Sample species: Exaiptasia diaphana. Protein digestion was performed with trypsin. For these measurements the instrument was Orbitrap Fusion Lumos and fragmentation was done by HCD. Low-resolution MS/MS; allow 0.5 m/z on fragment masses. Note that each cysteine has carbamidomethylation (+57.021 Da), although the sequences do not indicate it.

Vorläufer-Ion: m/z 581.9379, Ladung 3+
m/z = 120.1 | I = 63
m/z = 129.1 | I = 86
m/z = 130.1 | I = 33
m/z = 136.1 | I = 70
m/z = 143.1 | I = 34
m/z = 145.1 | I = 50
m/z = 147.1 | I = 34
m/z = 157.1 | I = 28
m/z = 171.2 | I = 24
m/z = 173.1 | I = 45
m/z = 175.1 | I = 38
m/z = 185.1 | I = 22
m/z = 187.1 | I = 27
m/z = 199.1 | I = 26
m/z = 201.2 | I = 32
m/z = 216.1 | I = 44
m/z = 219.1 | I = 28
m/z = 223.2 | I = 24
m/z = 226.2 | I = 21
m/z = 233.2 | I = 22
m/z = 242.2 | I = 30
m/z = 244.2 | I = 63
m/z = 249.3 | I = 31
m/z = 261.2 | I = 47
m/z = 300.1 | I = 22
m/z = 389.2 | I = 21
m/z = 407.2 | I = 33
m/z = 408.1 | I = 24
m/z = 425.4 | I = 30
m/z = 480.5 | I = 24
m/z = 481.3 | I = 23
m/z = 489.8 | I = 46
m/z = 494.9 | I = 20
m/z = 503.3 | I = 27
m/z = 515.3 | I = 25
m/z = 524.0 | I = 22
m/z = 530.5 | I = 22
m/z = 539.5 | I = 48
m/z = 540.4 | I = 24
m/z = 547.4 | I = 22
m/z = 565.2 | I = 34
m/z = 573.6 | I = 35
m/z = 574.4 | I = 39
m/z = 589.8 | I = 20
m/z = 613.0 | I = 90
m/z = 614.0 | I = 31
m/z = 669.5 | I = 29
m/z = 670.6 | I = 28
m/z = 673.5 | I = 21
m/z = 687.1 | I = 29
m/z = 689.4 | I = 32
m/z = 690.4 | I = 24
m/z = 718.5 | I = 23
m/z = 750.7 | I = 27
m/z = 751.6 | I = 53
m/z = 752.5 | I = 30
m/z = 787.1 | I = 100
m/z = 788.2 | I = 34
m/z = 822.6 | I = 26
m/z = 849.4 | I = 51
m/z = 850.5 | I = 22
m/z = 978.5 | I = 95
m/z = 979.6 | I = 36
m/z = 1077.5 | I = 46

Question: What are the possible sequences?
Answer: NEYLFVECDGDKVR (99%)

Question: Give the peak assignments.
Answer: y1+ = 175.1 | y5+ = 574.4 | y6+ = 689.4 | y7+ = 849.4 | y7++ = 425.4 | y8+ = 978.5 | y8++ = 489.8 | y9+ = 1077.5 | y9++ = 539.5 | y10++ = 613.0 | y11++ = 669.5 | y12++ = 750.7 | b2+ = 244.2 | b3+ = 407.2 | y1-H2O+ = 157.1 | y9-H2O++ = 530.5 | b2-H2O+ = 226.2 | b3-H2O+ = 389.2 | b4-NH3+ = 503.3 | a2+ = 216.1 | imm. F = 120.1 | imm. Y = 136.1 | y7+ 13C = 850.5 | y8+ 13C = 979.6